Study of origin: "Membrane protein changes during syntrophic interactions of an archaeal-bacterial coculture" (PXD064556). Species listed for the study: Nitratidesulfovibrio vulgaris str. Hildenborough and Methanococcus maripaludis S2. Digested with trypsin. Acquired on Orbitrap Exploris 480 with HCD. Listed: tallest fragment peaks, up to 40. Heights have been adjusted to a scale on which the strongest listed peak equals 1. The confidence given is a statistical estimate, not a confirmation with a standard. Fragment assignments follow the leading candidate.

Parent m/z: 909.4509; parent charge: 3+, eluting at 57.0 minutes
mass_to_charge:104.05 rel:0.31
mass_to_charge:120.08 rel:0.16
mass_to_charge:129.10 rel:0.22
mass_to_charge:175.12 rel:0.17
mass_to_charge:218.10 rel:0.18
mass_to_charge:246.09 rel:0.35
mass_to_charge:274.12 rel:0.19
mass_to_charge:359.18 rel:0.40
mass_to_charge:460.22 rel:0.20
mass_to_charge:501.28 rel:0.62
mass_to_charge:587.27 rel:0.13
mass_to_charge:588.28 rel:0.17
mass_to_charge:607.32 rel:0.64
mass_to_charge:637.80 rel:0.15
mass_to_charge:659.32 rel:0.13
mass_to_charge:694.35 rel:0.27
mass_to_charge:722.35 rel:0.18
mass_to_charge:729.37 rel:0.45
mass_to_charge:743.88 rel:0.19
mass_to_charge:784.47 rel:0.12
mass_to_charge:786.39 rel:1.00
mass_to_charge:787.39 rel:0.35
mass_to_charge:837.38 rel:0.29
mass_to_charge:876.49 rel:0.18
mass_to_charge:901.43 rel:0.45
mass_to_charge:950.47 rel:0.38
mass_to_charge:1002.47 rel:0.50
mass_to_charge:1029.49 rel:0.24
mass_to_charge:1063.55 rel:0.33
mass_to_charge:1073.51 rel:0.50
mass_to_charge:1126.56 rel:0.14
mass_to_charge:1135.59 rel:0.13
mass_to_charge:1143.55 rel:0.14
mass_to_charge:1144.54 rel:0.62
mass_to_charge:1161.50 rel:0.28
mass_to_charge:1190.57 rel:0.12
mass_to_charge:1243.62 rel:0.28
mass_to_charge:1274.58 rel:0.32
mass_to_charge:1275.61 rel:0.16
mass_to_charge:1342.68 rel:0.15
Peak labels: imm M = 104.05; y(1) = 175.12; b(3) = 274.12; b(6)-H2O = 587.27; y(5) = 607.32; y(6) = 722.35; y(7) = 837.38; y(8) = 950.47; y(9) = 1063.55
ID: AAMMTVDELVEVMATAIIDDPAYTR, probability 90%
Mods: none; Molecular formula: C117H192N28O40S3; Calculated mass: 2725.3013 Da; Intensity explained: 22%; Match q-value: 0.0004; Protein match: phosphoenolpyruvate--glycerone phosphotransferase (DVU_0979, Q72DF0); Species: Nitratidesulfovibrio vulgaris; Neutral mass: 2725.331 Da; Stretches of unproven order: A1-M3, M4-A16, P21-T24